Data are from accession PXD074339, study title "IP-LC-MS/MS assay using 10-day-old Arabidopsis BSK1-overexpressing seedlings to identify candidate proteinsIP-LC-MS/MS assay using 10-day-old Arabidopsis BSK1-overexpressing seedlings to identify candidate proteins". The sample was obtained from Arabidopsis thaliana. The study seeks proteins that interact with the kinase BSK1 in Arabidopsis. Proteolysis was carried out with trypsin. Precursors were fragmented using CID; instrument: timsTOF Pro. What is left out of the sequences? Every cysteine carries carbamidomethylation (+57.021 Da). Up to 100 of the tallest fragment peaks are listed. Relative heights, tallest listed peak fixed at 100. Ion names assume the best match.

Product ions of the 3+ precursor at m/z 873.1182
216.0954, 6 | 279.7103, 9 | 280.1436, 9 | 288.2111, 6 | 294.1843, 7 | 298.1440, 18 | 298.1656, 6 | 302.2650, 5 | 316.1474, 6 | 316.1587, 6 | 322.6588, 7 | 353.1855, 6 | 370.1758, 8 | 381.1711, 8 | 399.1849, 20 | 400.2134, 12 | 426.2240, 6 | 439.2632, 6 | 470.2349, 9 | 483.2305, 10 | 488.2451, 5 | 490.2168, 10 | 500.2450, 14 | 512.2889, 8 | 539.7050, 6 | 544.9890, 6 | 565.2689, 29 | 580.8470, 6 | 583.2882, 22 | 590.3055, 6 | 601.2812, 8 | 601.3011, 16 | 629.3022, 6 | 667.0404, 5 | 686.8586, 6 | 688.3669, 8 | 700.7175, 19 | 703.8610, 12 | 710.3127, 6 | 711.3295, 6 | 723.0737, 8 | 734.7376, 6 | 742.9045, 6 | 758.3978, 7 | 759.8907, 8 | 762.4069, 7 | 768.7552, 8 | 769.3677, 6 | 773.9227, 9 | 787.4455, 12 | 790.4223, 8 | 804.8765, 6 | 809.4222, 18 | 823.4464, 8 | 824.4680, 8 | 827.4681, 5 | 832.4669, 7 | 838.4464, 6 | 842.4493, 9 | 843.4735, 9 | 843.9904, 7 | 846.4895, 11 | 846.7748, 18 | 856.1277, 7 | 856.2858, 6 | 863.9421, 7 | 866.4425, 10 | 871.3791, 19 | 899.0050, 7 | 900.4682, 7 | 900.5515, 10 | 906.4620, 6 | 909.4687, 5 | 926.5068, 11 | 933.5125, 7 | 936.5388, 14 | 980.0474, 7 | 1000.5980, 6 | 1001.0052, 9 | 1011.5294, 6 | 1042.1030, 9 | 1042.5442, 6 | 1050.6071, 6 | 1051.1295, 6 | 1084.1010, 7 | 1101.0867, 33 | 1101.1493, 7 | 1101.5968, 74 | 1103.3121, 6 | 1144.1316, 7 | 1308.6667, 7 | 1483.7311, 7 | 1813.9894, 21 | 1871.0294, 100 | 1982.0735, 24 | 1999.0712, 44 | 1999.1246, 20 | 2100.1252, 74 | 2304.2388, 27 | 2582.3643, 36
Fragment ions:
b3-H2O	298.1440
b3	316.1474
b4-H2O	399.1849
b5-H2O	500.2450
b6-H2O	601.2812
y6	787.4455
y15++	843.4735
y20++	1101.0867
y20++ iso1	1101.5968
y16	1813.9894
y17	1871.0294
y18-NH3	1982.0735
y18	1999.0712
y19	2100.1252
Proposed sequence: (+42.01)-ATTTTTQGQQTAIDSAVLDDIIRR (probable)
Modified residues: acetylation on the N-terminus | Formula: C108H185N33O42 | Calculated monoisotopic mass: 2616.3355 Da | Precursor mass error: -1.0 ppm | Bonds covered: 8 of 23 | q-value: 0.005 | From protein: Serine/threonine-protein phosphatase PP1 isozyme 4 (TOPP4, P48484) | Protein positions: 2-25 | Species: Arabidopsis thaliana